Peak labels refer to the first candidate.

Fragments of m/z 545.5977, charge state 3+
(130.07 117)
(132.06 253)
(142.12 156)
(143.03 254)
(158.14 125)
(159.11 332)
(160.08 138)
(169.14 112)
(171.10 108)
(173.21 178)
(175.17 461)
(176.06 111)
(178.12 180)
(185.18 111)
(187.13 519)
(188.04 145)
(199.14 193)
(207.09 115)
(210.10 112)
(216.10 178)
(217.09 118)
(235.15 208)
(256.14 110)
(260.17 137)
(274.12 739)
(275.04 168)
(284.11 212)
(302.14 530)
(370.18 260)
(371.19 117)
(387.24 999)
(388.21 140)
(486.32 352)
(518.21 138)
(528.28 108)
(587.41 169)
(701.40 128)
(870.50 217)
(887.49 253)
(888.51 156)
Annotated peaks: 175.17 (y1 +R); 387.24 (y3 +PD); 486.32 (y4 +V); 587.41 (y5 +T); 701.40 (y6 +N); 887.49 (y8 +GE); 302.14 (b2 +DW); 158.14 (y1-NH3); 370.18 (y3-NH3); 284.11 (b2-H2O); 518.21 (b4-H2O); 274.12 (a2); 159.11 (immonium W); 388.21 (y3 M+1); 888.51 (y8 M+1)
Candidate sequences: {"DWFSVLGENTVPDR": "firm, 99%"}
PTMs: none
Theoretical neutral mass: 1633.7736 Da
Mass error: -1.4 ppm
Bond coverage: 7 of 13
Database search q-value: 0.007
Order taken from the database: D1-W2, F3-L6, G7-E8, P12-D13

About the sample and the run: The peptides come from proteins digested with trypsin. Precursors were fragmented using HCD. Fragments were measured at unit resolution, so match them within 0.5 m/z.